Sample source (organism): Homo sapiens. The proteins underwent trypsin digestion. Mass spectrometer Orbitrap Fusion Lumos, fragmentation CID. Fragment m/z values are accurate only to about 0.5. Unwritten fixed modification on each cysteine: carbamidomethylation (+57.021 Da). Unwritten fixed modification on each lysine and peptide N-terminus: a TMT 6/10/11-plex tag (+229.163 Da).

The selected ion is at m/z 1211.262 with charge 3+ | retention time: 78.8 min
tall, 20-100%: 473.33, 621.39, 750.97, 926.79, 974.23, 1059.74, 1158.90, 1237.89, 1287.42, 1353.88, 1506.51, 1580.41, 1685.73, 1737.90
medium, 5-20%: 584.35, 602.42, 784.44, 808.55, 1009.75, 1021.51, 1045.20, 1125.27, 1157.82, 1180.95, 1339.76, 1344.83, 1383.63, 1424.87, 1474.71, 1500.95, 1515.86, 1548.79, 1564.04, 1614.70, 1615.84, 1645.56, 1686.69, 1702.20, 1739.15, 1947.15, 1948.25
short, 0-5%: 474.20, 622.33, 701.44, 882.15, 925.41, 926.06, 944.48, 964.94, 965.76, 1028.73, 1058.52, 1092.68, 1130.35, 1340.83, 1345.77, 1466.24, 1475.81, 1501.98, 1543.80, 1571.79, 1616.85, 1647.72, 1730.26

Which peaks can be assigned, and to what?
y2 +PK 473.33 | y3 +E 602.42 | y4 +V 701.44 | y6 +PQ 926.79 | y9 +CGK 1500.95 | y11^2+ +FD 882.15 | y13 +PS 1947.15 | y13^2+ 974.23 | y14^2+ +A 1009.75 | y15^2+ +A 1045.20 | y16^2+ +C 1125.27 | y18^2+ +PQ 1237.89 | y19^2+ +V 1287.42 | y21^2+ +CD 1424.87 | y22^2+ +Y 1506.51 | y23^2+ +D 1564.04 | y24^2+ +Y 1645.56 | b3 +LYD 621.39 | b4 +Y 784.44 | b5 +C 944.48 | b6 +D 1059.74 | b7 +V 1158.90 | b9 +PQ 1383.63 | b10 +C 1543.80 | b11 +A 1614.70 | b12 +A 1685.73 | b19^2+ 1353.88 | b21^2+ +PQ 1466.24 | b23^2+ +VE 1580.41 | y3-H2O 584.35 | b22^2+ or a10 1515.86 | y2 M+1 474.20 | b3 M+1 622.33 | y9 M+1 1501.98 | b12 M+1 1686.69 | y13 M+1 1948.25

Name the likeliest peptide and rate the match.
{"LYDYCDVPQCAAPSFDCGKPQVEPK": "99%"}

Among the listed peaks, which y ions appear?
y2, y3, y4, y6, y9, y11, y13, y14, y15, y16, y18, y19, y21, y22, y23 and y24.

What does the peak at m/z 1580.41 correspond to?
Peak at m/z 1580.41, assigned b23^2+: the first 23 residues (LYDYCDVPQCAAPSFDCGKPQVE), charge 2+.

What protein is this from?
Plasminogen (PLG, P00747), residues 551 to 575.

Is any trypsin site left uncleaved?
No, none.